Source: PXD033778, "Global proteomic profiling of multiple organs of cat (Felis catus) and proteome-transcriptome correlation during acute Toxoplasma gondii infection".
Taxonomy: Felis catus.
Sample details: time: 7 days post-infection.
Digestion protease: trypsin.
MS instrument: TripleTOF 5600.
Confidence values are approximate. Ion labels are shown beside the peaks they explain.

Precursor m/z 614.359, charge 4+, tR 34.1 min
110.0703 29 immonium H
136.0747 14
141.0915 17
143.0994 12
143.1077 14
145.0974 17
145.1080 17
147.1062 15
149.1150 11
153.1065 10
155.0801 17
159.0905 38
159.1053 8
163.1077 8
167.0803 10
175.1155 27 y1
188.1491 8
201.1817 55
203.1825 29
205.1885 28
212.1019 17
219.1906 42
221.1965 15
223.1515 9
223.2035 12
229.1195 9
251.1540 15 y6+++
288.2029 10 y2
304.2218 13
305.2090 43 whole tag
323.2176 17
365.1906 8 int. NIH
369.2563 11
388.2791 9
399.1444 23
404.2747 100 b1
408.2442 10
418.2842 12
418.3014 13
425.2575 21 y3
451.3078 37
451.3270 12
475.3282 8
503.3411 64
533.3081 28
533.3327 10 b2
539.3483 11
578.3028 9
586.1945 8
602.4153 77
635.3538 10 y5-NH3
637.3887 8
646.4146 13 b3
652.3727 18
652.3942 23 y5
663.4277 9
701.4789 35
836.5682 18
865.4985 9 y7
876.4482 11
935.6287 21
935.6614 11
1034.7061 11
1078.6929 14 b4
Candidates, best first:
* (+304.21)-VELK(+304.21)PGEDLNVNIHLR: very strong
Matched intensity: 26% | Cleavages seen: 10 of 15 | Order taken from the database: P5-L9, N12-I13